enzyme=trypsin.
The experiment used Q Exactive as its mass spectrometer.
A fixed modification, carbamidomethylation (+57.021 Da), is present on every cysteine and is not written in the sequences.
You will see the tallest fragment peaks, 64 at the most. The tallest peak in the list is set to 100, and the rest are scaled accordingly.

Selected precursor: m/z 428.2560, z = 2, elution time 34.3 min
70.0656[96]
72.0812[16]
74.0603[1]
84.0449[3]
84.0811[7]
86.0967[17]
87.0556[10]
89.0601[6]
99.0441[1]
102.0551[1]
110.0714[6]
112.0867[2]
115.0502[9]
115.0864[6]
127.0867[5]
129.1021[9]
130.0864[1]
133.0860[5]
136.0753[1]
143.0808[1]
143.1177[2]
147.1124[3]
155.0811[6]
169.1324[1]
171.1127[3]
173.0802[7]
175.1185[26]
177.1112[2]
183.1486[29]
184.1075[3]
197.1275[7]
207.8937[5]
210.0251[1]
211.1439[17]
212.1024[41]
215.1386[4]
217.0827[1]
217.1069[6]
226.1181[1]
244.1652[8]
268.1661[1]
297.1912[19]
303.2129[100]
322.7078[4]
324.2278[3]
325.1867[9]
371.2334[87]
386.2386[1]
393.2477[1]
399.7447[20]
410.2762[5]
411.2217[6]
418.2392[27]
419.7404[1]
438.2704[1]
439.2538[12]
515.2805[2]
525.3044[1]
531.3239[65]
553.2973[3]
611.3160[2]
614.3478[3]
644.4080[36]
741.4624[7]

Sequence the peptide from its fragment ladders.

With a charge of 2+, the precursor at m/z 428.2560 amounts to 854.497 Da as a neutral molecule.

The y-ion series, read from the C-terminus, with a start of 19.018 (water plus a proton):
y1 175.1185: +156.1007 = R
y2 303.2129: +128.0944 = K
y3 418.2392: +115.0263 = D
y4 531.3239: +113.0847 = L/I
y5 644.4080: +113.0841 = L/I
y6 741.4624: +97.0544 = P
Step from the final y ion to the whole peptide (MH+): 114.04 = tentatively N, or G + G

b series from the N-terminal end, starting value H+ (1.007):
b(n) 115.0502: +114.0429 = tentatively N, or G + G
b(n) 212.1024: +97.0522 = P
b(n) 325.1867: +113.0843 = L/I
b(n) 438.2704: +113.0837 = L/I
b(n) 553.2973: +115.0269 = D
End of the b ladder to MH+ - H2O: 284.20 = perhaps K + R (order unknown)

What the steps support is [114.0429]PLLDKR; they leave the rest open. Each L may be isoleucine.

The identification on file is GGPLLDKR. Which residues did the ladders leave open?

GG accounts for the 114.0429 gap (calc. 114.043).
Peptide mass: 854.497 Da (calculated).

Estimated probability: 0.99
Peak annotations: 175.12 is y1, 303.21 is y2, 418.24 is y3, 531.32 is y4, 644.41 is y5, 322.71 is y5(2+), 741.46 is y6, 371.23 is y6(2+), 399.74 is y7(2+), 115.05 is b2, 212.10 is b3, 325.19 is b4, 438.27 is b5, 553.30 is b6, 87.06 is a2, 184.11 is a3, 297.19 is a4, 410.28 is a5, 525.30 is a6, 419.74 is p-NH3(2+), 127.09 is internal GP-CO, 155.08 is internal GP, 183.15 is internal PL-CO, 211.14 is internal PL, 268.17 is internal GPL, 324.23 is internal PLL, 439.25 is internal PLLD, 70.07 is P immonium, 84.08 is K-NH3 immonium, 86.10 is L/I immonium, 112.09 is R-NH3 immonium